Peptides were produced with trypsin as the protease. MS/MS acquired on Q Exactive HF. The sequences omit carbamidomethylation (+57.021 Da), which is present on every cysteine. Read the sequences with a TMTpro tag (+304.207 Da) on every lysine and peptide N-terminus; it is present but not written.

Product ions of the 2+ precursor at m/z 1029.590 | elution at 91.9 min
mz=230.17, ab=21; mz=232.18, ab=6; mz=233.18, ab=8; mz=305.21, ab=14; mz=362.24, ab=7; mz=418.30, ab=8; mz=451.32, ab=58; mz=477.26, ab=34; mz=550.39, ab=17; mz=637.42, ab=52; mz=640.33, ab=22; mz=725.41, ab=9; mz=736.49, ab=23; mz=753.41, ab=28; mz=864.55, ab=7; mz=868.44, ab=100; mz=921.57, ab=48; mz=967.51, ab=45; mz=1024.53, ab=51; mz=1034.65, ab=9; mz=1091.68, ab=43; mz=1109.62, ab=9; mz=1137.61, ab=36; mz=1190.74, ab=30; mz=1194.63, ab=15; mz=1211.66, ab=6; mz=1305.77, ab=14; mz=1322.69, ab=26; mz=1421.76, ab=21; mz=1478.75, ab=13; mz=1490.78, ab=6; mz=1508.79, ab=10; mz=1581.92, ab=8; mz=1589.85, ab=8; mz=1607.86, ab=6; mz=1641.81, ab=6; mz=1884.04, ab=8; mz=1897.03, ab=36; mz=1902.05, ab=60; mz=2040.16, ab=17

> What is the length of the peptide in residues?
The peptide is 14 residues long.

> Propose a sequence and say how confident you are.
GDYLDVGIGQVSVK 99%

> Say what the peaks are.
305.21: intact tag
362.24: b1
451.32: y1
477.26: b2
550.39: y2
637.42: y3
640.33: b3
725.41: a4
736.49: y4
753.41: b4
864.55: y5
868.44: b5
921.57: y6
967.51: b6
1024.53: b7
1034.65: y7
1091.68: y8
1109.62: a8
1137.61: b8
1190.74: y9
1194.63: b9
1305.77: y10
1322.69: b10
1421.76: b11
1490.78: b12-H2O
1508.79: b12
1581.92: y12
1589.85: b13-H2O
1607.86: b13

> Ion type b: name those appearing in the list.
b1, b2, b3, b4, b5, b6, b7, b8, b9, b10, b11, b12 and b13.

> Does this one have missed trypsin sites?
Missed cleavages: none.

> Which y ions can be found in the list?
y1, y2, y3, y4, y5, y6, y7, y8, y9, y10 and y12.

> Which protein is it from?
DDHD domain containing 2 (Ddhd2, D3ZJ91), residues 467 to 480 (not unique: other genes encoding it, 1).